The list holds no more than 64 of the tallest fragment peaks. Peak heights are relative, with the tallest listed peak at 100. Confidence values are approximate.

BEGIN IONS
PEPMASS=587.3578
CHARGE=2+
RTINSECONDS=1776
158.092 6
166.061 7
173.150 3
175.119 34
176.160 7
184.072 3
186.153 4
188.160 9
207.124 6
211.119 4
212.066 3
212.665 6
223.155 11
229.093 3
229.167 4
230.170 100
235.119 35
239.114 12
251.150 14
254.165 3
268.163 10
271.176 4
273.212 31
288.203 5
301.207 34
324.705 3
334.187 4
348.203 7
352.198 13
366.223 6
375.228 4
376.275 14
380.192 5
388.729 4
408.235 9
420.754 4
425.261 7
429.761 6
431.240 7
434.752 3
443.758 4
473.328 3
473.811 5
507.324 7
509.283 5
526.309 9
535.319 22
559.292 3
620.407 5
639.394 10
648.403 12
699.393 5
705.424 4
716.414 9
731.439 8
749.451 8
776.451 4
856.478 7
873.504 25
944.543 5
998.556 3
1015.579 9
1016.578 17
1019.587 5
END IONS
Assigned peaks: whole tag at 230.170, int PH at 235.119, b1 at 301.207, y1 at 175.119, a1 at 273.212, y7 at 873.504, b3 at 535.319, int HL at 251.150, int HLT at 352.198, int TH at 239.114, b4 at 648.403, int HL-CO at 223.155, y5 at 639.394, y3-NH3 at 408.235, y4 at 526.309, b5 at 749.451, b5-H2O at 731.439, y3 at 425.261, int PHL at 348.203, a3 at 507.324, y7-NH3 at 856.478, y1-NH3 at 158.092, int PH-CO at 207.124, b5-H2O 2+ at 366.223, y2 at 288.203, a4 at 620.407, int PHLTHL at 699.393, y4-NH3 at 509.283, b5 2+ at 375.228, y2-NH3 at 271.176, b6 2+ at 443.758, int HLT-H2O at 334.187, y6 at 776.451, int TH-CO at 211.119, y6 2+ at 388.729, b6-H2O 2+ at 434.752, b4 2+ at 324.705
Peptide: [+229.1629]-APHLTHLR (99%)
Mods: a TMT 6/10/11-plex tag on the N-terminus; Chemical formula: C50[13C]4H89N16[15N]O12; Calculated mass: 1172.6981 Da; Error: +2.5 ppm; Explained intensity: 75%; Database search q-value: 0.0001; Measured neutral mass: 1172.701 Da; Order not shown by the fragments: none

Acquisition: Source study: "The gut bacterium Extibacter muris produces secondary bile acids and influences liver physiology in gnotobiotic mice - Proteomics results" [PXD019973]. The sample comes from Mus musculus. The sample: material: liver. Protease used: trypsin. For these measurements the instrument was Q Exactive HF.